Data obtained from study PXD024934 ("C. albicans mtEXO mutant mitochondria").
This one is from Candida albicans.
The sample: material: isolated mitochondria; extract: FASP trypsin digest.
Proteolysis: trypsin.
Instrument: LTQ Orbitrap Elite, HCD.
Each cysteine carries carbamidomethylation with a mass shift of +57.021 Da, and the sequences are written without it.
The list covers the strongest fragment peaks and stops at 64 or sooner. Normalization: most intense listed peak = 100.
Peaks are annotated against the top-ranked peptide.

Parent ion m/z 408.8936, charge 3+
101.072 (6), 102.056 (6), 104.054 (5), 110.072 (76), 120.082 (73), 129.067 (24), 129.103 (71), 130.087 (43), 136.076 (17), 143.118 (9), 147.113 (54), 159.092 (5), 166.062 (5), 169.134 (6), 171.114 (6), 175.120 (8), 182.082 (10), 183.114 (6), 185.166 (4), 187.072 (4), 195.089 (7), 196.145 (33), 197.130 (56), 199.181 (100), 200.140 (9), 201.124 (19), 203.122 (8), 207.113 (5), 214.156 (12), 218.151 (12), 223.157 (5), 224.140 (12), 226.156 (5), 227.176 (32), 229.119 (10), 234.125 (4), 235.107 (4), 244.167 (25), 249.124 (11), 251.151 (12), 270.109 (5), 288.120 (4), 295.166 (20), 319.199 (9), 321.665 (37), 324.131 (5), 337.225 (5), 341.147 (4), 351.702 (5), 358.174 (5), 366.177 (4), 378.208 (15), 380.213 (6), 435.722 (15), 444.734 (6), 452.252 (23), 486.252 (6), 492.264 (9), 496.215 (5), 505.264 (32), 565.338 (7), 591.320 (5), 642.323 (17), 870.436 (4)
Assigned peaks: 147.113 y1 +K, 218.151 y2 +A, 319.199 y3 +T, 505.264 y5 +GE, 642.323 y6 +H, 321.665 y6²⁺, 378.208 y7²⁺ +L, 870.436 y8 +D, 435.722 y8²⁺, 492.264 y9²⁺ +L, 129.103 y1-H2O, 130.087 y1-NH3, 200.140 y2-H2O, 201.124 y2-NH3, 224.140 b2-H2O, 337.225 b3-H2O, 452.252 b4-H2O, 565.338 b5-H2O, 351.702 b6-H2O²⁺, 380.213 b7-H2O²⁺, 444.734 b8-H2O²⁺, 101.072 a1, 214.156 a2, 270.109 internal GET-H2O, 288.120 internal GET, 324.131 internal HGE, 366.177 internal DLH, 102.056 E immonium, 110.072 H immonium
Sequences that fit:
* QILDLHGETAK (99%)
Elemental formula: C53H89N15O18; Mass error: +6.5 ppm; Share of listed intensity explained: 49%; Bonds covered: 8 of 10; From protein: 3-hydroxyisobutyryl-CoA hydrolase (EHD3, Q5AI24); Precursor neutral mass: 1223.659 Da